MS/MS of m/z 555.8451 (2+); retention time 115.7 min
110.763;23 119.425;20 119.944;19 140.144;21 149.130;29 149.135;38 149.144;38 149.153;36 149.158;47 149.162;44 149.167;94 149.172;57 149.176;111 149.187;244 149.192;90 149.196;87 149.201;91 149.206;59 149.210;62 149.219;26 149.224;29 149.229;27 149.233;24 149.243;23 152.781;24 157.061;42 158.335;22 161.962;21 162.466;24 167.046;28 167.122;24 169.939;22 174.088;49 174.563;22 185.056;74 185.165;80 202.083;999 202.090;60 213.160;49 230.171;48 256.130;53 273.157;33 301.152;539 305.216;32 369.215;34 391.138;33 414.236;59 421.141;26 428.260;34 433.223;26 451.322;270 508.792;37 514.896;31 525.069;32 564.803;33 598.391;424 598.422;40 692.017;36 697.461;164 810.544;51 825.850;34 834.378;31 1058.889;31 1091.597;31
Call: SNVLVFK[TMTpro] [95%]
Mods: a TMTpro tag on K7 | Calculated monoisotopic mass: 1109.6769 Da | Precursor mass error: -1.2 ppm | Bonds covered: 5 of 6 | From protein: Heat shock 70 kDa protein 14 (Hspa14, Q99M31) | Position in protein: 191-197 | Stretches of unproven order: S1-N2
Annotated peaks: a2+ 174.088, b2-NH3+ 185.056, int VL-CO 185.165, b2+ 202.083, int VL 213.160, a3+ 273.157, b3+ 301.152, intact tag 305.216, b4+ 414.236, y1+ 451.322, y2+ 598.391, y3+ 697.461, y4+ 810.544

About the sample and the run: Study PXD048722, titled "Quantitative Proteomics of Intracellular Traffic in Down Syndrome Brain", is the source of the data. Sample: Mus musculus. Cortex synaptic (Triton-insoluble) fraction; urea/thiourea extraction, barocycler trypsin digestion, TMTpro 16plex labelling, high-pH reversed-phase fractionation with concatenation; nanoLC C18 on Orbitrap Eclipse with FAIMS (CV -45/-60/-75), HCD MS2. The enzyme used for digestion was trypsin.